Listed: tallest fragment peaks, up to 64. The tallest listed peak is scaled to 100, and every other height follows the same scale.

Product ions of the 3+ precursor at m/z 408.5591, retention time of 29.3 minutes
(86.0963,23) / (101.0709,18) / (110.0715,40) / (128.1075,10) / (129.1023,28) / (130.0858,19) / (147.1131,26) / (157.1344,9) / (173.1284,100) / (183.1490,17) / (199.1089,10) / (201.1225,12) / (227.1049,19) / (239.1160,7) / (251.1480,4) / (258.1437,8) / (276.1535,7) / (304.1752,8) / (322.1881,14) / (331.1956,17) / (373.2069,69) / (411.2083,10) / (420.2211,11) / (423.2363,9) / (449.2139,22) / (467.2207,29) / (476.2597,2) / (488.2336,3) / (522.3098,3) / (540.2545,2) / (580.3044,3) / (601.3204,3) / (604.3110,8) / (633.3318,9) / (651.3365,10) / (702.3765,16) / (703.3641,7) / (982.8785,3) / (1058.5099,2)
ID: TVAIHTLDPEK (0.99)
Formula: C54H90N14O18 | Calculated monoisotopic mass: 1222.6558 Da | Intensity explained: 71% | Protein match: Complement C3 (C3, P01027) | Stretches of unproven order: T1-V2, A3-I4
Fragment annotation:
| m/z | ion |
|---|---|
| 86.0963 | immonium L/I |
| 110.0715 | immonium H |
| 129.1023 | y1-H2O |
| 130.0858 | y1-NH3 |
| 147.1131 | y1 |
| 173.1284 | a2 |
| 199.1089 | int PE-CO |
| 201.1225 | b2 |
| 227.1049 | int PE |
| 239.1160 | int HT |
| 258.1437 | y2-H2O |
| 276.1535 | y2 |
| 322.1881 | int AIH |
| 373.2069 | y3 |
| 411.2083 | y7-H2O^2 |
| 420.2211 | y7^2 |
| 423.2363 | int AIHT |
| 488.2336 | y4 |
| 522.3098 | b5 |
| 601.3204 | y5 |
| 702.3765 | y6 |

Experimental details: The sample was obtained from Mus musculus. Experimental condition: material: plasma-derived exosomes; treatment: macrophage depletion. Digestion enzyme: trypsin. Note that the instrument was Q Exactive.